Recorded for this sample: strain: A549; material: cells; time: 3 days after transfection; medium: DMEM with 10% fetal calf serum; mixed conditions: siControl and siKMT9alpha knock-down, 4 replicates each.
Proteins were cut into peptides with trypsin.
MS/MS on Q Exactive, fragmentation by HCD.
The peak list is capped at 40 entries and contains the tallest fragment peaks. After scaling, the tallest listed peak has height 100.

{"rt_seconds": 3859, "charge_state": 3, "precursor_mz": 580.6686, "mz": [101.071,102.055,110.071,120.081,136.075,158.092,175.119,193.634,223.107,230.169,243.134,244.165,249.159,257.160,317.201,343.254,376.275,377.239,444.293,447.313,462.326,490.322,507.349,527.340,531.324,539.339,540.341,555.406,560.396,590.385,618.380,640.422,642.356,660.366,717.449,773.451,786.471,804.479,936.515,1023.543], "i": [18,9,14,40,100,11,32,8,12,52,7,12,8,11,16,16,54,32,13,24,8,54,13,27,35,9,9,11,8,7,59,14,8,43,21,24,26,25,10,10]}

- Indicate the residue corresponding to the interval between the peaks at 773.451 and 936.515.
  The residue mass of tyrosine (Y) is 163.063, which matches the gap of 163.064.

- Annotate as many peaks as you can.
  175.119 [y_1 +R]; 444.293 [y_4 +GIV]; 531.324 [y_5 +S]; 660.366 [y_6 +E]; 773.451 [y_7 +L]; 936.515 [y_8 +Y]; 1023.543 [y_9 +S]; 377.239 [b_1 +(+229.16)-F]; 490.322 [b_2 +I]; 618.380 [b_3 +Q]; 717.449 [b_4 +V]; 804.479 [b_5 +S]; 158.092 [y_1-17]; 257.160 [y_2-17]; 642.356 [y_6-18]; 786.471 [b_5-18]; 462.326 [a_2]; 590.385 [a_3]; 243.134 [internal-LE]; 101.071 [imm(Q)]; 102.055 [imm(E)]; 120.081 [imm(F)]; 136.075 [imm(Y)]; 230.169 [cleaved tag]

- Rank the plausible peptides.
  (+229.16)-FIQVSYLESGIVR (confidence 99%)

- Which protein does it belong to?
  Unconventional myosin-IXb (MYO9B, Q13459), residues 299 to 311.

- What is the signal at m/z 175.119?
  The peak at m/z 175.119 is the ion y_1, which here means the last residue (R), charge 1+.